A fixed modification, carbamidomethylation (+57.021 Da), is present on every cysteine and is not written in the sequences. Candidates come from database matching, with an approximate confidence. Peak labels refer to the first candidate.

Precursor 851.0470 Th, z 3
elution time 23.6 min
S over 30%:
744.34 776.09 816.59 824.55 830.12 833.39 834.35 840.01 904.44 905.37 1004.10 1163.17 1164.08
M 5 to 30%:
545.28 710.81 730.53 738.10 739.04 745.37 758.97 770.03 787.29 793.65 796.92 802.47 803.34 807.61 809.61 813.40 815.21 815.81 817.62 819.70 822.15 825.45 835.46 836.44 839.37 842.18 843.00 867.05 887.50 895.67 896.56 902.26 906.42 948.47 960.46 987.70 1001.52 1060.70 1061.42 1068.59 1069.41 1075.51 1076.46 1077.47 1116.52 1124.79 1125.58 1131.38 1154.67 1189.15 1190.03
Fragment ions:
ion	m/z
b12²⁺	710.81
y7	744.34
y7 isotope	745.37
y14²⁺	776.09
b14²⁺	824.55
y8	904.44
y8 isotope	905.37
b8	1001.52
y10	1131.38
b21²⁺	1189.15
Peptide matches:
1. NTKNEDLWNSM[Oxidation]ANICPTDGAQR (prob. 90%)
Modifications: oxidation on M11
Theoretical neutral mass: 2550.1227 Da
Explained intensity: 26%
Cleavages seen: 5 of 21
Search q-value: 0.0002
Taxon: Equus caballus

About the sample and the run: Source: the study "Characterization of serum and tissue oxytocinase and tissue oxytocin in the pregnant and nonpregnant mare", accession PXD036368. The sample analysed here came from Equus caballus. Tissue homogenized in RIPA buffer, SDS-PAGE, gel bands excised, in-gel trypsin digestion; nanoLC on PepMap C18 with a 60 min gradient, Orbitrap Fusion positive mode, DDA with CID ion-trap MS/MS. The peptides come from proteins digested with trypsin. Spectrometer: Orbitrap Fusion. Low-resolution MS/MS; allow 0.5 m/z on fragment masses.